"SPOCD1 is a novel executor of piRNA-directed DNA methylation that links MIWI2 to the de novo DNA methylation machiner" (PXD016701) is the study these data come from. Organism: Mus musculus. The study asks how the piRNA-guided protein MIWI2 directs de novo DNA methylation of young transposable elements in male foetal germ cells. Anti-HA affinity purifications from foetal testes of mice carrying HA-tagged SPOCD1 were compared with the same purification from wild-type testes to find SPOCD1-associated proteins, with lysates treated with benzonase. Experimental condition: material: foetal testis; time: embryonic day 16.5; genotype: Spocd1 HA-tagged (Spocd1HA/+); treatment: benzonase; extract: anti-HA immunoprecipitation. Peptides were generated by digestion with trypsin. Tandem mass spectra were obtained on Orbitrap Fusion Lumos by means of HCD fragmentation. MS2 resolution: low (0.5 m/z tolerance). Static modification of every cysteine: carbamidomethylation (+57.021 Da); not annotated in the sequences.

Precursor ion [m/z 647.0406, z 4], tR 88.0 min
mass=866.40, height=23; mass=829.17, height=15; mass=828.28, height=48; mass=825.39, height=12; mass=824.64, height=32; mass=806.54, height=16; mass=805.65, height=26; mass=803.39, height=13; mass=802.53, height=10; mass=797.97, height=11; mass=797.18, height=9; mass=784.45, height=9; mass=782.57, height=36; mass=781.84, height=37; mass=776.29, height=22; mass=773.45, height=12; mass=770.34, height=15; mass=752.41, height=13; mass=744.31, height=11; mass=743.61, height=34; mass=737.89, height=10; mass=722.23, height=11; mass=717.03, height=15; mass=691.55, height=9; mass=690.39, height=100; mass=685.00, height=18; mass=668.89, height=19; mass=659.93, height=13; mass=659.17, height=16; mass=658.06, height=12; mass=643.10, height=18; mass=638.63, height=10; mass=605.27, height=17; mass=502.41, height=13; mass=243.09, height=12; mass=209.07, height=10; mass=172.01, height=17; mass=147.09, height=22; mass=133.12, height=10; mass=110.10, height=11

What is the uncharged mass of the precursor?
2584.133 Da = 4 × (m/z − 1.00728).

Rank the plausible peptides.
NGADCPCHQLDNLSHNFLIM(ox)GR
Confidence: 99%

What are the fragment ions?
{"690.39": "y17+++", "781.84": "y19+++", "743.61": "y18+++", "824.64": "y21+++", "805.65": "y20+++", "866.40": "y7", "172.01": "b2", "605.27": "y5", "659.17": "y11++", "717.03": "y12++", "502.41": "y8++", "752.41": "y6", "243.09": "b3", "773.45": "y13++", "110.10": "immonium H"}

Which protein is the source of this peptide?
Secreted frizzled-related protein 1 (Sfrp1, Q8C4U3), residues 252 to 273.